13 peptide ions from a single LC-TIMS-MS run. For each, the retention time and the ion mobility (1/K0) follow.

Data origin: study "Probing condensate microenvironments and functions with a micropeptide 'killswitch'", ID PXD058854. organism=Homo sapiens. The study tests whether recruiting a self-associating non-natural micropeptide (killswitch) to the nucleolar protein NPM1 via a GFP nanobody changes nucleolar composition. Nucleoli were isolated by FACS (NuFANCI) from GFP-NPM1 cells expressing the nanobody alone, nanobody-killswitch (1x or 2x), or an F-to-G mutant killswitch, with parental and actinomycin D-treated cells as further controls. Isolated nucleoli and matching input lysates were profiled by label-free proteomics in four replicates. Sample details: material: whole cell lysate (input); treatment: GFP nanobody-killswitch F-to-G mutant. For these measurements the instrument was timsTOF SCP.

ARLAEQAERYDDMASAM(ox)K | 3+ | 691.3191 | 27.4 min | 0.892
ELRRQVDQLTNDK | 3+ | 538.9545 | 17.3 min | 0.796
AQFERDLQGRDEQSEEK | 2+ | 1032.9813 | 15.4 min | 1.154
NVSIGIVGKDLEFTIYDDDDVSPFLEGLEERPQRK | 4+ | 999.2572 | 57.9 min | 1.085
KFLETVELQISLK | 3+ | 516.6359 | 44.6 min | 0.819
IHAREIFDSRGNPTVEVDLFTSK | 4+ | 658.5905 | 40.1 min | 0.938
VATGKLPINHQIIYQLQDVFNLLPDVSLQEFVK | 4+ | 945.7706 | 63.2 min | 0.982
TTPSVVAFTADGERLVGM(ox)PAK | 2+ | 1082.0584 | 41.1 min | 1.363
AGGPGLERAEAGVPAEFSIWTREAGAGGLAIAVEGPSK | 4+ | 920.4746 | 53.2 min | 1.171
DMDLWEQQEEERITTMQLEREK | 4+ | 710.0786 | 41.0 min | 0.905
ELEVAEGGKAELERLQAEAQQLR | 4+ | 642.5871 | 44.8 min | 0.897
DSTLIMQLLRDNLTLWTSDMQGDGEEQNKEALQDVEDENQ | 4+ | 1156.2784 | 63.7 min | 1.162
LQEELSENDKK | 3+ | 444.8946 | 13.2 min | 0.755